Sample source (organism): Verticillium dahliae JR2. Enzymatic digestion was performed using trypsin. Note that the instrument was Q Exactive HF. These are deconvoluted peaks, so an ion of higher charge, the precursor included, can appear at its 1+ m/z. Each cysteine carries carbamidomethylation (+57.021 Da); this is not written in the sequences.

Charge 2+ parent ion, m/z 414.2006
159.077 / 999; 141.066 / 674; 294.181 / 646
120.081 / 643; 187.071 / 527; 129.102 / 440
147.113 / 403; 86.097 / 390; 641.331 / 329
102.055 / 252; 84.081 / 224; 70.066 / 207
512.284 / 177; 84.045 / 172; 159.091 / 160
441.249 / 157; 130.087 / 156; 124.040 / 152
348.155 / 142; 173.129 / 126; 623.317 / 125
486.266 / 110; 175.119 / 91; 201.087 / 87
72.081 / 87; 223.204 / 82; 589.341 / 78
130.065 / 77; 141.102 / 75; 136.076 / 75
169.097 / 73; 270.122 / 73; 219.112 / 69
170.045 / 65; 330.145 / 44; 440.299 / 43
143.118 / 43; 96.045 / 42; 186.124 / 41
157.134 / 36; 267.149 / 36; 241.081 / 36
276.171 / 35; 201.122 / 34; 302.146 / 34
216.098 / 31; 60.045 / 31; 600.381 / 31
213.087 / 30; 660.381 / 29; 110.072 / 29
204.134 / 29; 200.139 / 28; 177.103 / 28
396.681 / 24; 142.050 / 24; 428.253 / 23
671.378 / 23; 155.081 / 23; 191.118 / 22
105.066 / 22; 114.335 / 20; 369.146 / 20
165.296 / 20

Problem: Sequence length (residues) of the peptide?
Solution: It has 7 residues.

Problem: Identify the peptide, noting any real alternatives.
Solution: GEEAFFK
Confidence: 0.99

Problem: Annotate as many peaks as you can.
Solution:
159.077 a2+
294.181 y2+
120.081 imm(F)
187.071 b2+
129.102 y1-H2O+
147.113 y1+
641.331 y5+
102.055 imm(E)
84.081 imm(K-NH3)
512.284 y4+
84.045 imm(E-H2O)
441.249 y3+
130.087 y1-NH3+
348.155 int(EAF)
623.317 y5-H2O+
201.087 int(EA)
219.112 int(AF)
330.145 int(EAF-H2O)
276.171 y2-H2O+
191.118 int(AF-CO)

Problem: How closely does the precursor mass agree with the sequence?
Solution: We calculate m/z 414.2003, so the error is +0.6 ppm.